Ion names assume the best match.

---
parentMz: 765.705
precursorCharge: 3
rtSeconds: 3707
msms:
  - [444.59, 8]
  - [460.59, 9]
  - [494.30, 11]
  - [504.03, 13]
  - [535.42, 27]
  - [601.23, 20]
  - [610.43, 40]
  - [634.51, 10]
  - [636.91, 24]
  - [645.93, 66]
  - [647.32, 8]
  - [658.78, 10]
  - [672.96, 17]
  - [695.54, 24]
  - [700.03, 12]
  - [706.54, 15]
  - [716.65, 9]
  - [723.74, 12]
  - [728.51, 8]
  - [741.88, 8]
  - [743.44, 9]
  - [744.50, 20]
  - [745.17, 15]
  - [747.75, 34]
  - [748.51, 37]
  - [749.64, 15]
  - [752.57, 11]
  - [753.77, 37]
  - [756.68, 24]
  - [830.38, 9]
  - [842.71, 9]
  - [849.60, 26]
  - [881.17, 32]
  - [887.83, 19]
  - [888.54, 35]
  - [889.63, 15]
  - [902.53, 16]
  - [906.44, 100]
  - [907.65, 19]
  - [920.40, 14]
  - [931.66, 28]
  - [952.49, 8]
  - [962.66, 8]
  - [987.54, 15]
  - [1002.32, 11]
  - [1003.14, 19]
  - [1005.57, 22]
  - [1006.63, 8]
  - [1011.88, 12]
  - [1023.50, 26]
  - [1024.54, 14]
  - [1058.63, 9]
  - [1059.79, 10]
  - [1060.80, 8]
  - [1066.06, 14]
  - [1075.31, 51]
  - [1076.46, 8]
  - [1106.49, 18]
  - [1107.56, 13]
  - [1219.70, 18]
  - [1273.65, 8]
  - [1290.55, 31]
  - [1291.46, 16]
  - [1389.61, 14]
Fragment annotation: 535.42 [y4] | 634.51 [y5] | 748.51 [y6] | 849.60 [y7] | 906.44 [y8] | 1005.57 [y9] | 745.17 [y14++] | 1011.88 [y19++] | 920.40 [b9] | 1106.49 [b11] | 1219.70 [b12] | 610.43 [b12++] | 1290.55 [b13] | 645.93 [b13++] | 1389.61 [b14] | 695.54 [b14++] | 881.17 [b18++] | 1075.31 [b21++] | 987.54 [y9-H2O] | 1058.63 [y10-H2O] | 902.53 [b9-H2O] | 601.23 [b6-H2O or b12-H2O++] | 749.64 [y6 13C] | 1006.63 [y9 13C] | 1107.56 [b11 13C] | 1291.46 [b13 13C]
Rank 1: SGETEDSTIADLAVGTNVM[Oxidation]QIK (confident)
Mods: oxidation on M19
Molecular formula: C94H159N25O39S
Share of listed intensity explained: 54%
Bonds covered: 12 of 21
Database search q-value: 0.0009
Measured neutral mass: 2294.093 Da

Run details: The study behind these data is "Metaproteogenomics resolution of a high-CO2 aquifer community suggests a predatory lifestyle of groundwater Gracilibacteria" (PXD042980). Sample details: organism: groundwater microbial community; material: filtered groundwater biomass; setting: high-CO2 cold-water geyser groundwater; extract: SDS protein extract, in-gel tryptic digest. Proteolysis: trypsin. Instrument used: LTQ Orbitrap Elite. Fragmentation used: CID. Fragment tolerance: 0.5 m/z.